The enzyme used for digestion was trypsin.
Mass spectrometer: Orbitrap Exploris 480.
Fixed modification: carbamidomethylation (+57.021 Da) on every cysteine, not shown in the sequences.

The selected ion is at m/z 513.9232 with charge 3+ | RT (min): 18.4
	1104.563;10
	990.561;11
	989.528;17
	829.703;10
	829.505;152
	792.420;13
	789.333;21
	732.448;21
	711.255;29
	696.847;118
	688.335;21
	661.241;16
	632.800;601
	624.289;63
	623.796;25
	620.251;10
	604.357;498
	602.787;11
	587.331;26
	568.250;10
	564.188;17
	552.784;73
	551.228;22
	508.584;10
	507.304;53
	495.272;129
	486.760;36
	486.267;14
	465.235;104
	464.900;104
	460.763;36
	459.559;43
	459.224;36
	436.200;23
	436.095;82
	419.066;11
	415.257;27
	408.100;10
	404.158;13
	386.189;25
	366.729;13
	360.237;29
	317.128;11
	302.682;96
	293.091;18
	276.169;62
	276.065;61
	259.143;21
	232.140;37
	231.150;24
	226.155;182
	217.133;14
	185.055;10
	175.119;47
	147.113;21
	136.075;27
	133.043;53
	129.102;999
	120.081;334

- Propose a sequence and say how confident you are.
  FKCDCPKPFKGR
ID confidence: 99%

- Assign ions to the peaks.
  immonium F	120.081
immonium C(cam)	133.043
y1	175.119
int. PK	226.155
y2	232.140
b2-17	259.143
int. CD	276.065
b2	276.169
y5^2	302.682
y3	360.237
y6^2	366.729
int. KCD	404.158
y7^2	415.257
int. CDC	436.095
b3	436.200
y11^3	464.900
y11^3 isotope	465.235
y8-17^2	486.760
y8^2	495.272
y4	507.304
b4	551.228
y9^2	552.784
int. KCDC	564.188
y5-17	587.331
y5	604.357
y10-18^2	623.796
y10-17^2	624.289
y10^2	632.800
y11-17^2	688.335
y11^2	696.847
b5	711.255
y6	732.448
y7	829.505
y8	989.528
y9	1104.563